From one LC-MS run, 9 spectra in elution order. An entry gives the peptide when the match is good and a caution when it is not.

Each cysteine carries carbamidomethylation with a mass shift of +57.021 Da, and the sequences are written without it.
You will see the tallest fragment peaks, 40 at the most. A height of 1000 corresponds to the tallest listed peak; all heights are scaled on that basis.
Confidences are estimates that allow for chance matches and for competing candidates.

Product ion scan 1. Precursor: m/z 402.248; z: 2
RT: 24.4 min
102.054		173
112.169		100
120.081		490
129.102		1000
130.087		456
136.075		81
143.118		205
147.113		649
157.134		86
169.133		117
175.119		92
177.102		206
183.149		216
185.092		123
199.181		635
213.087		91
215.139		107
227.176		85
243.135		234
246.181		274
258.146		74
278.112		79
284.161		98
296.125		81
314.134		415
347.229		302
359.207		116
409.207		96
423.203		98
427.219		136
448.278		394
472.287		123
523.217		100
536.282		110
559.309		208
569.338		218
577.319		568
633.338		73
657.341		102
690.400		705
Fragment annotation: 102.05 immonium E | 129.10 y1-H2O | 130.09 y1-NH3 | 147.11 y1 | 199.18 a2 | 215.14 int LE-CO | 227.18 b2 | 243.14 int LE | 246.18 y2 | 347.23 y3 | 448.28 y4 | 559.31 y5-H2O | 577.32 y5 | 690.40 y6
Proposed sequence: ILETTVK (confidence 50%) or LIETTVK (confidence 50%)
The sequence fits with Ile and with Leu.
Precursor neutral mass: 802.481 Da

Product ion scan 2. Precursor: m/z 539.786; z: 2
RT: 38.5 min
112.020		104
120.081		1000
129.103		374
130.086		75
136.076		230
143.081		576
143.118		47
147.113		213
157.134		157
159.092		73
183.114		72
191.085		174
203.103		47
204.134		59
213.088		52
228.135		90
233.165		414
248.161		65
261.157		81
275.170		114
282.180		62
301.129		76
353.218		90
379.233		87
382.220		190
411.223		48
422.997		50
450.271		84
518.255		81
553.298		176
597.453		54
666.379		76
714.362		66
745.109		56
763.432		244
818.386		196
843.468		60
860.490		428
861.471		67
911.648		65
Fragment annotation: 129.10 y1-H2O | 130.09 y1-NH3 | 136.08 immonium Y | 147.11 y1 | 191.09 a2 | 248.16 y2 | 282.18 int PLA | 353.22 int PLAA | 379.23 int PPLA | 382.22 y7^2+ | 411.22 y3 | 450.27 int PPLAA | 553.30 y5 | 666.38 y6 | 763.43 y7 | 843.47 y8-NH3 | 860.49 y8
Proposed sequence: SMPPLAAYTK (confidence 99%)
Chemical formula: C49H79N11O14S; Bond coverage: 7 of 9; Precursor neutral mass: 1077.557 Da; Residues whose order the peaks leave open: S1-M2

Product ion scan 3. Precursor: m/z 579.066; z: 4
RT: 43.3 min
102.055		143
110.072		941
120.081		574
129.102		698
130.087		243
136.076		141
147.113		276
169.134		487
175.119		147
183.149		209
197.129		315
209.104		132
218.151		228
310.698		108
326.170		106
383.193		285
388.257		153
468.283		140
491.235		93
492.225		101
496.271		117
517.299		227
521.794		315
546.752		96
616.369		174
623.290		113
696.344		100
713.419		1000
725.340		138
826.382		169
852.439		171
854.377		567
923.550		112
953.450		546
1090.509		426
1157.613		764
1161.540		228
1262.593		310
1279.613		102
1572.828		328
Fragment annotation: 102.06 immonium E | 110.07 immonium H | 120.08 immonium F | 129.10 y1-H2O | 130.09 y1-NH3 | 136.08 immonium Y | 147.11 y1 | 169.13 int PV-CO | 197.13 int PV | 209.10 int HA | 218.15 y2 | 326.17 int PVE | 383.19 int PVEG | 388.26 y4 | 491.24 b4 | 517.30 y5 | 616.37 y6 | 623.29 b11-NH3^2+ | 713.42 y7 | 725.34 b6 | 826.38 a7 | 854.38 b7 | 923.55 y9 | 953.45 b8 | 1090.51 b9 | 1161.54 b10 | 1262.59 b11
Proposed sequence: RGYNSFEVHATKPLPVEGIAK (confidence 99%)
Chemical formula: C105H165N29O30; Bond coverage: 14 of 20; Precursor neutral mass: 2312.235 Da; Residues whose order the peaks leave open: R1-N4, S5-F6, P13-L14, G18-I19

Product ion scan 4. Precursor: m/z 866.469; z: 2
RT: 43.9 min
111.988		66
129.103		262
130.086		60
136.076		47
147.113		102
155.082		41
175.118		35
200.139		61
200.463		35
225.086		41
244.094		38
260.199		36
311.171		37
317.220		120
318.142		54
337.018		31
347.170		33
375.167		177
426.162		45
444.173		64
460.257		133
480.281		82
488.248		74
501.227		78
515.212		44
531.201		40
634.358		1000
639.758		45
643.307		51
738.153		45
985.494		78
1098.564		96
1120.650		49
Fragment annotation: 129.10 y1-H2O | 130.09 y1-NH3 | 136.08 immonium Y | 147.11 y1 | 155.08 int PG | 200.14 b2 | 244.09 int GDA | 260.20 y2 | 311.17 b3-H2O | 317.22 y3 | 375.17 int PGYG | 480.28 y4 | 488.25 int PGYGL | 501.23 b5 | 634.36 y6 | 643.31 b7 | 985.49 b11 | 1098.56 b12
Proposed sequence: KAEGDAAIASAIPGYGLK (confidence 99%)
Chemical formula: C77H126N20O25; Bond coverage: 9 of 17; Precursor neutral mass: 1730.923 Da; Residues whose order the peaks leave open: K1-A2, E3-D5, I8-A11, P13-G14

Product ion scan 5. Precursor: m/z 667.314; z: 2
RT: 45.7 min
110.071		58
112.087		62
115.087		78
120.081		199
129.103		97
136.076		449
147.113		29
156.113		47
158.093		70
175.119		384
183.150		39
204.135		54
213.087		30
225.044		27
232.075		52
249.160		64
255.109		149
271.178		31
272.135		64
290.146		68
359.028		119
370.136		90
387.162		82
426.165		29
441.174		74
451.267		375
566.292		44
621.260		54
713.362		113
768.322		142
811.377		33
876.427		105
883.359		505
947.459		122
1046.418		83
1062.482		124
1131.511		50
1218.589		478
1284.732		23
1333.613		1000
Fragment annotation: 112.09 immonium R-NH3 | 120.08 immonium F | 136.08 immonium Y | 158.09 y1-NH3 | 175.12 y1 | 255.11 b2-NH3 | 271.18 y2-NH3 | 272.14 b2 | 370.14 b3-NH3 | 387.16 b3 | 426.17 int YFD | 441.17 b4-NH3 | 451.27 y3 | 566.29 y4 | 621.26 b5 | 713.36 y5 | 768.32 b6 | 876.43 y6 | 883.36 b7 | 947.46 y7 | 1046.42 b8 | 1062.48 y8 | 1218.59 y9 | 1333.61 prec
Proposed sequence: DRDAYFDYLR (confidence 99%)
Chemical formula: C60H84N16O19; Bond coverage: 9 of 9; Precursor neutral mass: 1332.613 Da; Residues whose order the peaks leave open: none

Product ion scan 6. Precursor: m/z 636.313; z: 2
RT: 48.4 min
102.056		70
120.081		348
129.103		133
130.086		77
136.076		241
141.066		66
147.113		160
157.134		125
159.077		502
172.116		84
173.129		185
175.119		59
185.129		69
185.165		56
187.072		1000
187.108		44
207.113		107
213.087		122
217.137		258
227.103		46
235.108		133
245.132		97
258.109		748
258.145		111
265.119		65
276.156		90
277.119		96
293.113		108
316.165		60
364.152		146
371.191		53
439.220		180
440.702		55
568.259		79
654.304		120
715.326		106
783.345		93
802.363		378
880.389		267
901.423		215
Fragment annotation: 102.06 immonium E | 120.08 immonium F | 129.10 y1-H2O | 130.09 y1-NH3 | 136.08 immonium Y | 147.11 y1 | 157.13 int AL-CO | 159.08 a2 | 185.13 int AL | 187.07 b2 | 187.11 int VS | 207.11 int SF-CO | 235.11 int SF | 258.11 b3 | 258.15 y2-H2O | 265.12 int EY-CO | 276.16 y2 | 277.12 int FE | 293.11 int EY | 364.15 int SFE | 371.19 b4 | 439.22 y3 | 568.26 y4 | 715.33 y5 | 802.36 y6 | 901.42 y7
Proposed sequence: DAALVSFEYEK (confidence 99%)
Chemical formula: C58H86N12O20; Bond coverage: 9 of 10; Precursor neutral mass: 1270.611 Da; Residues whose order the peaks leave open: D1-A2

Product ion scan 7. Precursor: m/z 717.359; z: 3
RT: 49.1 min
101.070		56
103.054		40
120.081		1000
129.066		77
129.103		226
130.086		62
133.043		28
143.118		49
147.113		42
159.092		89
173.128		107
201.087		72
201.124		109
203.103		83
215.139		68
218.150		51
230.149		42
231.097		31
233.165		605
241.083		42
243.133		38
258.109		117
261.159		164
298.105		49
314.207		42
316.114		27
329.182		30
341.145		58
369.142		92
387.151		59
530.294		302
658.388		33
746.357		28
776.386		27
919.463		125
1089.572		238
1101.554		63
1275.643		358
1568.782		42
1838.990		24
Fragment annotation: 101.07 immonium Q | 120.08 immonium F | 129.07 int GA | 129.10 y1-H2O | 130.09 y1-NH3 | 133.04 immonium C(cam) | 147.11 y1 | 159.09 immonium W | 201.09 int AE | 201.12 y2-NH3 | 215.14 int LE-CO | 218.15 y2 | 230.15 int TK | 233.17 a2 | 243.13 int LE | 258.11 int EGA | 261.16 b2 | 298.11 int EEG-H2O | 316.11 int EEG | 329.18 y3-NH3 | 387.15 int EEGA | 530.29 y5 | 658.39 y6 | 919.46 y8 | 1089.57 y10 | 1275.64 y11
Proposed sequence: FLEEGAEVWGLCTKPSQAK (confidence 90%)
Chemical formula: C96H148N24O30S; Bond coverage: 8 of 18; Precursor neutral mass: 2149.055 Da; Residues whose order the peaks leave open: F1-L2, E3-V8, G10-L11, C12-T13, P15-Q17

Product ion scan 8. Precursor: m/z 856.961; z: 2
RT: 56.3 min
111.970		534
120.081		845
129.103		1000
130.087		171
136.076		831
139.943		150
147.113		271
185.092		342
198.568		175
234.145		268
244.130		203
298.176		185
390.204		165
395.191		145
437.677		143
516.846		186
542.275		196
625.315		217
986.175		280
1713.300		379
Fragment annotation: 129.10 y1-H2O | 130.09 y1-NH3 | 136.08 immonium Y | 147.11 y1 | 234.15 y2 | 244.13 b2 | 298.18 int PSI | 625.32 y5
Proposed sequence: KDPSILASYLYEVSK (confidence 90%)
Chemical formula: C79H125N17O25; Bond coverage: 4 of 14; Precursor neutral mass: 1711.907 Da; Residues whose order the peaks leave open: K1-D2, P3-L10, Y11-V13

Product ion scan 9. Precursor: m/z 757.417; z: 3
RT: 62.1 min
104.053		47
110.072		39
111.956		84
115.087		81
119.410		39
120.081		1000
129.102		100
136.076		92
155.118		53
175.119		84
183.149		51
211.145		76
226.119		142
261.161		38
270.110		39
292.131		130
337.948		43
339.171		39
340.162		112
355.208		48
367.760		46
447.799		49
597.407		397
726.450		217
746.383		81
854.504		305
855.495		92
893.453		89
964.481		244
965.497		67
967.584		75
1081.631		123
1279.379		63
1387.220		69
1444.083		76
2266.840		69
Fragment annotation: 120.08 immonium F | 175.12 y1 | 183.15 int PL-CO | 211.15 int PL | 226.12 b3-NH3 | 261.16 int LF | 340.16 int PQN | 597.41 y5 | 726.45 y6 | 746.38 b7 | 854.50 y7 | 893.45 b8 | 964.48 b9 | 967.58 y8 | 1081.63 y9
Proposed sequence: KGGFENLFAPQNLQEPLIVR (confidence 90%)
Chemical formula: C104H164N28O29; Bond coverage: 9 of 19; Precursor neutral mass: 2269.229 Da; Residues whose order the peaks leave open: K1-L7, P10-Q11, P16-V19

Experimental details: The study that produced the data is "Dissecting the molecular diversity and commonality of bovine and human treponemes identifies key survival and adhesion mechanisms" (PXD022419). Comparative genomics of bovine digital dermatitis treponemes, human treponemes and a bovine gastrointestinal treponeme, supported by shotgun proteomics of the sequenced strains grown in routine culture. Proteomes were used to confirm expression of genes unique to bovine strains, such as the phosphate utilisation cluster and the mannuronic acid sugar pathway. Sample details: organism: Treponema pedis; material: cell pellet. Proteins were digested with trypsin. The data come from Q Exactive.